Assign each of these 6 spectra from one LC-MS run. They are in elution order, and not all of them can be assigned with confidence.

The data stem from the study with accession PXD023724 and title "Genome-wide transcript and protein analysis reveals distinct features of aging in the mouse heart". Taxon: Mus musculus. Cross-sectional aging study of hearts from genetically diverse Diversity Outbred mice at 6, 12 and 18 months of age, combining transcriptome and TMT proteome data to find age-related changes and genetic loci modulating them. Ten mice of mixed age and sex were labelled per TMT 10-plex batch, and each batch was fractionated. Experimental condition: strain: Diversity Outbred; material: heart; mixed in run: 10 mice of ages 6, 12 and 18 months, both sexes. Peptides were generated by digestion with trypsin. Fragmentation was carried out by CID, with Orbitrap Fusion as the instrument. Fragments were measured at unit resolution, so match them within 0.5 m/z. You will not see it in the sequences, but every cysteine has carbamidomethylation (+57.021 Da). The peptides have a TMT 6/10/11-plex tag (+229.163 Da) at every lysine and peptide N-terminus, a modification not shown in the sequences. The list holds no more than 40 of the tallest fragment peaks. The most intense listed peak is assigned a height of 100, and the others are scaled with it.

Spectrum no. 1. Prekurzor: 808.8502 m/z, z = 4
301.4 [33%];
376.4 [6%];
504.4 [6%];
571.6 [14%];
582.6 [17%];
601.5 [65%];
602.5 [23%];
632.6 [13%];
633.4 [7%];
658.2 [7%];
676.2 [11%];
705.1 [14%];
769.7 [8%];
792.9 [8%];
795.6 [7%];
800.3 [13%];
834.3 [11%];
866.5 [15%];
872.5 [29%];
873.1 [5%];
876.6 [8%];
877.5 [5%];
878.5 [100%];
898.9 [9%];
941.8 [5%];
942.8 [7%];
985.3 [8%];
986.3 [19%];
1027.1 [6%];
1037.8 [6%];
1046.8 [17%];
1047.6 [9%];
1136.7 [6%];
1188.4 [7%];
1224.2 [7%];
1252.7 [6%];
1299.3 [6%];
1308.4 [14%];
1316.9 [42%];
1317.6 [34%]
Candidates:
1) EESGEDSGDGASSEEEGSTPGEAGEPQK with a sodium ion in place of a proton (+21.982 Da); the site is not settled [40%]
2) anything else [60%]
Fragment ions:
mz,ion
301.4,y3^2+
376.4,y1
504.4,y2
582.6,y9^2+
601.5,y3
602.5,y3 13C
632.6,b4 or b11^2+
705.1,y12^2+
769.7,y13^2+ or y5-18
834.3,y14^2+
876.6,b6
877.5,b6 13C
898.9,y15^2+
941.8,b17^2+
985.3,b18^2+
1188.4,b22^2+
1316.9,b25^2+

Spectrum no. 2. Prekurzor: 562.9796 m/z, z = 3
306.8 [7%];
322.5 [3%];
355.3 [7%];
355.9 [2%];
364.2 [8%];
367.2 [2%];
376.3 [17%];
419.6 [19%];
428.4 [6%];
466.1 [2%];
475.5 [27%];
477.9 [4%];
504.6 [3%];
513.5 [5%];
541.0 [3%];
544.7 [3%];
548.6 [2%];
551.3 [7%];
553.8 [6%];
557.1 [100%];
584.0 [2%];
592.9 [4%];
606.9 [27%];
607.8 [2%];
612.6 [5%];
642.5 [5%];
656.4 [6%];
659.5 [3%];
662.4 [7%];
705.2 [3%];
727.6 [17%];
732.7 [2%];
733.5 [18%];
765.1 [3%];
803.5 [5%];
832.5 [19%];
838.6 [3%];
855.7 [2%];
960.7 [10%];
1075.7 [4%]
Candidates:
1) TMAEAVQN[Deamidated]HVK [99%]
Mods: deamidation on N8
Protein: Thioredoxin reductase 2, mitochondrial (Txnrd2, Q9JLT4)
Fragment ions:
mz,ion
376.3,y1
428.4,y5^2+
475.5,y2
477.9,y6^2+
513.5,y7^2+
557.1,prec-18^3+
606.9,b9^2+
612.6,y3
656.4,b10^2+
662.4,b4
727.6,y4
733.5,b5
832.5,b6
838.6,y5-17
855.7,y5
960.7,b7
1075.7,b8

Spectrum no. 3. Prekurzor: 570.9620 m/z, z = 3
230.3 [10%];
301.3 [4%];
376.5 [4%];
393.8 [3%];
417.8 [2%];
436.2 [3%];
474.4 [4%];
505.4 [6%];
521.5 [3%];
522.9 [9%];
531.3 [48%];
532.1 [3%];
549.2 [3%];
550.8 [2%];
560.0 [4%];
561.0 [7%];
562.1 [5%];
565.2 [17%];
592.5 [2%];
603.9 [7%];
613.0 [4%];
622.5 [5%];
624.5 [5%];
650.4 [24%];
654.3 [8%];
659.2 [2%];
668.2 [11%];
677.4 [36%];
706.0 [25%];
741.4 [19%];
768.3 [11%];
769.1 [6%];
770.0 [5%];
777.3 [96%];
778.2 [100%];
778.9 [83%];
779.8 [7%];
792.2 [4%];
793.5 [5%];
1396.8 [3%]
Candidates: unknown

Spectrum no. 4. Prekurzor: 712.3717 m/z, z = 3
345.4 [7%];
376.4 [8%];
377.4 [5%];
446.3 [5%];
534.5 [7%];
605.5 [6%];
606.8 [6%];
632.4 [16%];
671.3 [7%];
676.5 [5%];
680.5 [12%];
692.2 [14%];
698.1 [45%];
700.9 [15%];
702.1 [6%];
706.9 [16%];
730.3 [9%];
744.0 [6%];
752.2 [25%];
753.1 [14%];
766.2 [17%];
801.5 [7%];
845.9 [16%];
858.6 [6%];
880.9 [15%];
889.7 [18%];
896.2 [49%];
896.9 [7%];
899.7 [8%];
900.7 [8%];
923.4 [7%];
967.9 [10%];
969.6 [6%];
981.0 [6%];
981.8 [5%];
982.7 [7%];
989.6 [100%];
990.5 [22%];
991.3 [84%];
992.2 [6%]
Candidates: unknown

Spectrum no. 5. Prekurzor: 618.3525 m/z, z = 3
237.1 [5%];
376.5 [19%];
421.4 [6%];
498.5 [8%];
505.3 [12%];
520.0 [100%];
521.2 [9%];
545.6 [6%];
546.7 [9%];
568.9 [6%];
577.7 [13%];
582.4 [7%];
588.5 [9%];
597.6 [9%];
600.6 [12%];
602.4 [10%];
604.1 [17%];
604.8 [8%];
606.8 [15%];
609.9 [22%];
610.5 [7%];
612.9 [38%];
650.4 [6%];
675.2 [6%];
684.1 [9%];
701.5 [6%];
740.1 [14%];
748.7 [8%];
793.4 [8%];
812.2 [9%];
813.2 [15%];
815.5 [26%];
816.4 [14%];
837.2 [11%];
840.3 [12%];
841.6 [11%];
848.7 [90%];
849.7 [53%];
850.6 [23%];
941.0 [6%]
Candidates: no reliable match

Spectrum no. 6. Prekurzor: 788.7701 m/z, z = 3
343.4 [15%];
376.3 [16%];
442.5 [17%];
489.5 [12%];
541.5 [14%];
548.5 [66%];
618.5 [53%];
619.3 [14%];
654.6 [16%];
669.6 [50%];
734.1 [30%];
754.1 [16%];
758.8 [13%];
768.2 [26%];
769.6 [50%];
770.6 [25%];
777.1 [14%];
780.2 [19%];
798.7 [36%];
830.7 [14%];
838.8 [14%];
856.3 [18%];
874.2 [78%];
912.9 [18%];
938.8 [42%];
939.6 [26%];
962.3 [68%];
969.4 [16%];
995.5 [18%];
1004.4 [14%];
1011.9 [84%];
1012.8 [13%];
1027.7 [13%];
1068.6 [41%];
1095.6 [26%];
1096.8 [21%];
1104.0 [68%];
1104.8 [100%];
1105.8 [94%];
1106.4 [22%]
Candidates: no confident match